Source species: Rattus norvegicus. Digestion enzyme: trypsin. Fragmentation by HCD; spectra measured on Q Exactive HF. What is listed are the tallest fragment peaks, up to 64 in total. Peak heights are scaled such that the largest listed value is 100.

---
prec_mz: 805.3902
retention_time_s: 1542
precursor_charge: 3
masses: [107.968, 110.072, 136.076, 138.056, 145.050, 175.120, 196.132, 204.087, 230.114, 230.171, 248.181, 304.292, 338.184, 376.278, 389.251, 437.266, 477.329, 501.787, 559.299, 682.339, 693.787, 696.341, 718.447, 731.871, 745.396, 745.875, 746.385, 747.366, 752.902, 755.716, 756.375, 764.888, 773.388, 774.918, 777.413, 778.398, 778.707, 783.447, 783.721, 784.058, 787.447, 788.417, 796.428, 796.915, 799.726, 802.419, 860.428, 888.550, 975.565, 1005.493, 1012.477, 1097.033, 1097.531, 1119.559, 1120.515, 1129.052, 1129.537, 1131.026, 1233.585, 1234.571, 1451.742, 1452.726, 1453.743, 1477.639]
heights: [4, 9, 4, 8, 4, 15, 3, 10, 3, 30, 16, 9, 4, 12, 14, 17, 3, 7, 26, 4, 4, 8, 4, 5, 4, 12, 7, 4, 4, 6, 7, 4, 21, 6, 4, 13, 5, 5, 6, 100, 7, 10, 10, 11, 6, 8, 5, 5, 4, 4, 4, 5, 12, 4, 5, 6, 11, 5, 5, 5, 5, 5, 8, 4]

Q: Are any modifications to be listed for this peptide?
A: Yes, modified as follows: a TMT 6/10/11-plex tag on the N-terminus, a TMT 6/10/11-plex tag on K3, carbamidomethylation on C8, carbamidomethylation on C11 and oxidation on M12.

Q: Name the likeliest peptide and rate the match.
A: (tmt)-GNK(tmt)DEDNC(cam)VIC(cam)M(ox)DTIR
Posterior probability: 0.99

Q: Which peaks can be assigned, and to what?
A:
* 784.058 = p-CH4SO+++
* 230.171 = whole tag
* 559.299 = b6++
* 437.266 = b4++
* 175.120 = y1
* 389.251 = y3
* 745.875 = b9++
* 696.341 = b8++
* 802.419 = b10++
* 501.787 = b5++
* 799.726 = p-NH3+++
* 1233.585 = y10-CH4SO
* 1120.515 = b15++
* 1005.493 = y8-H2O